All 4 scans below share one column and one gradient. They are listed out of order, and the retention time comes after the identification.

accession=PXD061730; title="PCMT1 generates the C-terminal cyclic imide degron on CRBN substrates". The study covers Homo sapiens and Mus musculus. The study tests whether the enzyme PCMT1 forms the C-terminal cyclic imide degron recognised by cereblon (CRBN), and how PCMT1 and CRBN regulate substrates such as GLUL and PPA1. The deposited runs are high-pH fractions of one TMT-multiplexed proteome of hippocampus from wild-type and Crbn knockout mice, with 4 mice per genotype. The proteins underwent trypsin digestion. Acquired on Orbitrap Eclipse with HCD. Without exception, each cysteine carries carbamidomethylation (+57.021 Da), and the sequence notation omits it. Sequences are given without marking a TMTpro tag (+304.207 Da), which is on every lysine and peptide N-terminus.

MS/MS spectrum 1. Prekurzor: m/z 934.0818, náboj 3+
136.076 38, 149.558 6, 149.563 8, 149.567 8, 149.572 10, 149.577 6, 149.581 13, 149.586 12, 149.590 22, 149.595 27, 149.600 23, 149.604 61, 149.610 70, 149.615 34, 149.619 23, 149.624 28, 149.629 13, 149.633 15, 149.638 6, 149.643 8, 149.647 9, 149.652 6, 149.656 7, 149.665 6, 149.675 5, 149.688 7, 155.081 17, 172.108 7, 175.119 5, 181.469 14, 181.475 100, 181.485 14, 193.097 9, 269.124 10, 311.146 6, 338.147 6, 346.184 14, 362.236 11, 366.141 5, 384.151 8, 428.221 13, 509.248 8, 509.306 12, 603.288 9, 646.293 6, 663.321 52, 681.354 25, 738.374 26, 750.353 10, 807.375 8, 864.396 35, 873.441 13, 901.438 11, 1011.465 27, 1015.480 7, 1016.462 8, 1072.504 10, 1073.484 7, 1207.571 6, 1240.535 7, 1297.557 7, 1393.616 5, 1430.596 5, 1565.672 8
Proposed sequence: GFGDGYNGYGGGPGGGN(+0.98)FGGSPGYGGGR [fairly high, 95%]
Fragment annotation:
136.076 38 <immonium Y>, 149.558 6 <n/a>, 149.563 8 <n/a>, 149.567 8 <n/a>, 149.572 10 <n/a>, 149.577 6 <n/a>, 149.581 13 <n/a>, 149.586 12 <n/a>, 149.590 22 <n/a>, 149.595 27 <n/a>, 149.600 23 <n/a>, 149.604 61 <n/a>, 149.610 70 <n/a>, 149.615 34 <n/a>, 149.619 23 <n/a>, 149.624 28 <n/a>, 149.629 13 <n/a>, 149.633 15 <n/a>, 149.638 6 <n/a>, 149.643 8 <n/a>, 149.647 9 <n/a>, 149.652 6 <n/a>, 149.656 7 <n/a>, 149.665 6 <n/a>, 149.675 5 <n/a>, 149.688 7 <n/a>, 155.081 17 <n/a>, 172.108 7 <n/a>, 175.119 5 <y1>, 181.469 14 <n/a>, 181.475 100 <n/a>, 181.485 14 <n/a>, 193.097 9 <n/a>, 269.124 10 <internal GGGP>, 311.146 6 <n/a>, 338.147 6 <n/a>, 346.184 14 <y4>, 362.236 11 <b1>, 366.141 5 <n/a>, 384.151 8 <internal PGGGN(+0.98)>, 428.221 13 <n/a>, 509.248 8 <y5>, 509.306 12 <b2>, 603.288 9 <n/a>, 646.293 6 <y7-NH3>, 663.321 52 <y7>, 681.354 25 <b4>, 738.374 26 <b5>, 750.353 10 <y8>, 807.375 8 <y9>, 864.396 35 <y10>, 873.441 13 <a6>, 901.438 11 <b6>, 1011.465 27 <y11>, 1015.480 7 <b7>, 1016.462 8 <n/a>, 1072.504 10 <b8>, 1073.484 7 <n/a>, 1207.571 6 <n/a>, 1240.535 7 <y14>, 1297.557 7 <y15>, 1393.616 5 <n/a>, 1430.596 5 <n/a>, 1565.672 8 <y19>
Recorded at 103.0 min

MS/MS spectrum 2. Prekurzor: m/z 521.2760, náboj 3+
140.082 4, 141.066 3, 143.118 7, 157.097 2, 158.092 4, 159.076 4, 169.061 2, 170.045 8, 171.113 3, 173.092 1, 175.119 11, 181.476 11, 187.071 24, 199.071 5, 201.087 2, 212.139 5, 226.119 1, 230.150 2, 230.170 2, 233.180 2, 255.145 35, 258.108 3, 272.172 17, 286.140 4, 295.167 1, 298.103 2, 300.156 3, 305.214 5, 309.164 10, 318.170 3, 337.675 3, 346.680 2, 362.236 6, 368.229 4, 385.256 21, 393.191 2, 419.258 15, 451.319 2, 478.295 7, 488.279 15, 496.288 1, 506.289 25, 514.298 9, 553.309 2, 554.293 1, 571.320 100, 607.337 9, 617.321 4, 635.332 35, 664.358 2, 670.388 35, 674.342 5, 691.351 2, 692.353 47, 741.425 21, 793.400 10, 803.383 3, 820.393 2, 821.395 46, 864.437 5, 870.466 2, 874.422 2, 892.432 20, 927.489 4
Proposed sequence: GGSQ(+0.98)GEAVGELPR [high, 99%]
Fragment annotation:
140.082 4 <n/a>, 141.066 3 <n/a>, 143.118 7 <internal AV-CO>, 157.097 2 <internal VG>, 158.092 4 <y1-NH3>, 159.076 4 <internal Q(+0.98)G-CO>, 169.061 2 <n/a>, 170.045 8 <n/a>, 171.113 3 <internal AV>, 173.092 1 <internal EA-CO>, 175.119 11 <y1>, 181.476 11 <n/a>, 187.071 24 <internal Q(+0.98)G>, 199.071 5 <n/a>, 201.087 2 <internal EA>, 212.139 5 <n/a>, 226.119 1 <n/a>, 230.150 2 <n/a>, 230.170 2 <n/a>, 233.180 2 <n/a>, 255.145 35 <y2-NH3>, 258.108 3 <internal GEA>, 272.172 17 <y2>, 286.140 4 <internal VGE>, 295.167 1 <n/a>, 298.103 2 <n/a>, 300.156 3 <internal EAV>, 305.214 5 <whole tag>, 309.164 10 <n/a>, 318.170 3 <n/a>, 337.675 3 <n/a>, 346.680 2 <n/a>, 362.236 6 <b1>, 368.229 4 <y3-NH3>, 385.256 21 <y3>, 393.191 2 <n/a>, 419.258 15 <b2>, 451.319 2 <n/a>, 478.295 7 <a3>, 488.279 15 <b3-H2O>, 496.288 1 <y4-H2O>, 506.289 25 <b3>, 514.298 9 <y4>, 553.309 2 <y5-H2O>, 554.293 1 <y5-NH3>, 571.320 100 <y5>, 607.337 9 <a4>, 617.321 4 <b4-H2O>, 635.332 35 <b4>, 664.358 2 <a5>, 670.388 35 <y6>, 674.342 5 <b5-H2O>, 691.351 2 <n/a>, 692.353 47 <b5>, 741.425 21 <y7>, 793.400 10 <a6>, 803.383 3 <b6-H2O>, 820.393 2 <n/a>, 821.395 46 <b6>, 864.437 5 <a7>, 870.466 2 <y8>, 874.422 2 <b7-H2O>, 892.432 20 <b7>, 927.489 4 <y9>
Recorded at 76.1 min

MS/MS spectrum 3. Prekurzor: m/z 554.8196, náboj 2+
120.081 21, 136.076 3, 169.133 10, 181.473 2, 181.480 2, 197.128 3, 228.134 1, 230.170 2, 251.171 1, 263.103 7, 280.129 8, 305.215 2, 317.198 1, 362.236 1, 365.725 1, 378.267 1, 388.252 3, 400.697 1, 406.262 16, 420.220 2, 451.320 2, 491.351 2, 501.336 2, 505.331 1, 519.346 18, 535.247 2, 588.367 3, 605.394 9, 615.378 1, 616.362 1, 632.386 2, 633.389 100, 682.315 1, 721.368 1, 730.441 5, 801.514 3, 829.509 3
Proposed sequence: TLNPVFN [high, 98%]
Fragment annotation:
120.081 21 <immonium F>, 136.076 3 <n/a>, 169.133 10 <internal PV-CO>, 181.473 2 <n/a>, 181.480 2 <n/a>, 197.128 3 <internal PV>, 228.134 1 <internal LN>, 230.170 2 <n/a>, 251.171 1 <n/a>, 263.103 7 <y2-NH3>, 280.129 8 <y2>, 305.215 2 <whole tag>, 317.198 1 <n/a>, 362.236 1 <n/a>, 365.725 1 <n/a>, 378.267 1 <a1>, 388.252 3 <n/a>, 400.697 1 <n/a>, 406.262 16 <b1>, 420.220 2 <n/a>, 451.320 2 <n/a>, 491.351 2 <a2>, 501.336 2 <b2-H2O>, 505.331 1 <n/a>, 519.346 18 <b2>, 535.247 2 <n/a>, 588.367 3 <n/a>, 605.394 9 <a3>, 615.378 1 <b3-H2O>, 616.362 1 <b3-NH3>, 632.386 2 <n/a>, 633.389 100 <b3>, 682.315 1 <n/a>, 721.368 1 <n/a>, 730.441 5 <b4>, 801.514 3 <a5>, 829.509 3 <b5>
Recorded at 100.0 min

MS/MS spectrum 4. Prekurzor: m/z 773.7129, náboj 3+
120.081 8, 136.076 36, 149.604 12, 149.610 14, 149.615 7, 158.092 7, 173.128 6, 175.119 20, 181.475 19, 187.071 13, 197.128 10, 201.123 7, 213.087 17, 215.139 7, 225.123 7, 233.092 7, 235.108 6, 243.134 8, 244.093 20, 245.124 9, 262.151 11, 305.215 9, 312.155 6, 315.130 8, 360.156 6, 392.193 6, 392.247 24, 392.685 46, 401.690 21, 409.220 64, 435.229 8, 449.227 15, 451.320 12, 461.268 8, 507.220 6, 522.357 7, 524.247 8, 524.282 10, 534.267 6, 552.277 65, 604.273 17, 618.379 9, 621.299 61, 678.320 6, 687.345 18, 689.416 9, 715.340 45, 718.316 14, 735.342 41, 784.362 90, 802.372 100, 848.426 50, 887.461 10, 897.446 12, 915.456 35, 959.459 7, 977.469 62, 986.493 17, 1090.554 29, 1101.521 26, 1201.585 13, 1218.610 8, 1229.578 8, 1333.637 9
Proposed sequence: SCYSLADQLELNPDFSR [high, 99%]
Fragment annotation:
120.081 8 <immonium F>, 136.076 36 <immonium Y>, 149.604 12 <n/a>, 149.610 14 <n/a>, 149.615 7 <n/a>, 158.092 7 <y1-NH3>, 173.128 6 <internal SL-CO>, 175.119 20 <y1>, 181.475 19 <n/a>, 187.071 13 <internal AD>, 197.128 10 <n/a>, 201.123 7 <internal SL>, 213.087 17 <internal PD>, 215.139 7 <internal LE-CO>, 225.123 7 <internal LE-H2O>, 233.092 7 <n/a>, 235.108 6 <internal FS>, 243.134 8 <internal LE>, 244.093 20 <internal DQ>, 245.124 9 <y2-NH3>, 262.151 11 <y2>, 305.215 9 <whole tag>, 312.155 6 <n/a>, 315.130 8 <internal ADQ>, 360.156 6 <internal PDF>, 392.193 6 <y3-NH3>, 392.247 24 <b1>, 392.685 46 <n/a>, 401.690 21 <n/a>, 409.220 64 <y3>, 435.229 8 <n/a>, 449.227 15 <n/a>, 451.320 12 <n/a>, 461.268 8 <n/a>, 507.220 6 <y4-NH3>, 522.357 7 <n/a>, 524.247 8 <y4>, 524.282 10 <a2>, 534.267 6 <b2-H2O>, 552.277 65 <b2>, 604.273 17 <y5-NH3>, 618.379 9 <n/a>, 621.299 61 <y5>, 678.320 6 <n/a>, 687.345 18 <a3>, 689.416 9 <n/a>, 715.340 45 <b3>, 718.316 14 <y6-NH3>, 735.342 41 <y6>, 784.362 90 <b4-H2O>, 802.372 100 <b4>, 848.426 50 <y7>, 887.461 10 <a5>, 897.446 12 <b5-H2O>, 915.456 35 <b5>, 959.459 7 <y8-H2O>, 977.469 62 <y8>, 986.493 17 <b6>, 1090.554 29 <y9>, 1101.521 26 <b7>, 1201.585 13 <y10-NH3>, 1218.610 8 <y10>, 1229.578 8 <b8>, 1333.637 9 <y11>
Recorded at 125.3 min